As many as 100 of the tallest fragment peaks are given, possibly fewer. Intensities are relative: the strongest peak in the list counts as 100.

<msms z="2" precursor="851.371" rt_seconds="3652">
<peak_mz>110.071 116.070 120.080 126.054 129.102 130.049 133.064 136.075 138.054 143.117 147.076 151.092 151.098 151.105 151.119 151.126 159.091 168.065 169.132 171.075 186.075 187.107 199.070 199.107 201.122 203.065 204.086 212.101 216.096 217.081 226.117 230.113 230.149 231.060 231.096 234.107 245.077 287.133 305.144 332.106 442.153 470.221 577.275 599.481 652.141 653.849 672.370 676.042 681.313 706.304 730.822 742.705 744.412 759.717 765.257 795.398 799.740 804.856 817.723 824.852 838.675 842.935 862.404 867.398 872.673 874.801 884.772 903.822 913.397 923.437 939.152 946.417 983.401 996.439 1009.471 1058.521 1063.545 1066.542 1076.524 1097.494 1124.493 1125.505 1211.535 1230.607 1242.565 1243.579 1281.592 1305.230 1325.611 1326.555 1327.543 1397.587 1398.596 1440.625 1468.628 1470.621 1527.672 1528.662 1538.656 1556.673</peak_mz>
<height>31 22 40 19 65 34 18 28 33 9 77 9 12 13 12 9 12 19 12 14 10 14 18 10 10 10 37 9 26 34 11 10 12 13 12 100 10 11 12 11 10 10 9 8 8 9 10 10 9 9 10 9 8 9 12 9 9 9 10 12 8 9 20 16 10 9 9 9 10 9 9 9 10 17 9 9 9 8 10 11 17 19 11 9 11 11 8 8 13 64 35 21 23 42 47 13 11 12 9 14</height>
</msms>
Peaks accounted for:
  147.076 y1
  234.107 y2
  305.144 y3
  996.439 y9
  1242.565 y11
  231.060 b2
  332.106 b3
  706.304 b6
  862.404 b7
  1009.471 b8
  1124.493 b9
  1211.535 b10
  1326.555 b11
  1397.587 b12
  1468.628 b13
  130.049 y1-NH3
  216.096 y2-H2O
  217.081 y2-NH3
  287.133 y3-H2O
  442.153 b4-H2O
  203.065 a2
  1440.625 a13
  212.101 internal AAS-H2O
  230.113 internal AAS
  120.080 imm(F)
  1125.505 b9 isotope
  1398.596 b12 isotope
Leading candidate: DDTQFVRFDSDAASQ, probability 99%
Modifications: none
Share of listed intensity explained: 42%
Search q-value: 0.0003
Source protein: HLA class I histocompatibility antigen, A alpha chain (HLA-A, P04439)
Protein's organism: Homo sapiens

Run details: The sample was obtained from Homo sapiens. Sample details: material: tumor tissue; clinical group: clear cell renal cell carcinoma; extract: HLA class II peptides (Tü39 and L243 immunoprecipitation). Enzyme field: none; sample not digested. Instrument used: LTQ Orbitrap. Fragmentation used: HCD.